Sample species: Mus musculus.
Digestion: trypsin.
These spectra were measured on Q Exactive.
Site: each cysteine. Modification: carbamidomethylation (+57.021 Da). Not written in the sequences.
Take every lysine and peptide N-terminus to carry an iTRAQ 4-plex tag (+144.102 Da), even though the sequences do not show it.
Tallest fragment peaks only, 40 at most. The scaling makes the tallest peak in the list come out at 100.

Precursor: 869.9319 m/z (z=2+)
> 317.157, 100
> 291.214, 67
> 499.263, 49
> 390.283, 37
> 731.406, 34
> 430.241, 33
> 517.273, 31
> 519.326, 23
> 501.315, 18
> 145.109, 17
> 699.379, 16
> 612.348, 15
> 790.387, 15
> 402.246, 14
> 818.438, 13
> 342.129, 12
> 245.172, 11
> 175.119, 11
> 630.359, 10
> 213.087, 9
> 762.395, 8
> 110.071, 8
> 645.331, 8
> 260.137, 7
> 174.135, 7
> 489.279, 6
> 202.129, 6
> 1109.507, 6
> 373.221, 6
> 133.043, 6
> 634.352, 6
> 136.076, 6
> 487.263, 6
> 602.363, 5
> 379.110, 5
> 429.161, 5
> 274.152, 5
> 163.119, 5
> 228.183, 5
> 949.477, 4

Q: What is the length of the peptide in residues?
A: 13 residues in total.

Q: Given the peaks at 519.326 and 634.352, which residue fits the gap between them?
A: The gap is 115.026, which matches aspartate (D), residue mass 115.027.

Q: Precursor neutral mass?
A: Neutral mass: 1737.849 Da; formula: (m/z − 1.00728) × 2.

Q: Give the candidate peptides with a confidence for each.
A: GDLSLCMSPDEVK (99%)

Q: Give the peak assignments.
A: 291.214 = y1; 390.283 = y2; 519.326 = y3; 634.352 = y4; 731.406 = y5; 818.438 = y6; 949.477 = y7; 1109.507 = y8; 202.129 = b1; 317.157 = b2; 430.241 = b3; 517.273 = b4; 630.359 = b5; 790.387 = b6; 501.315 = y3-H2O; 499.263 = b4-H2O; 612.348 = b5-H2O; 174.135 = a1; 402.246 = a3; 489.279 = a4; 602.363 = a5; 762.395 = a6; 213.087 = PD internal; 342.129 = PDE internal; 379.110 = CMS internal; 429.161 = SPDE internal; 133.043 = Imm-C(cam); 145.109 = whole tag

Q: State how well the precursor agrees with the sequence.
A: Calculation gives m/z 869.9333, hence an error of -1.6 ppm.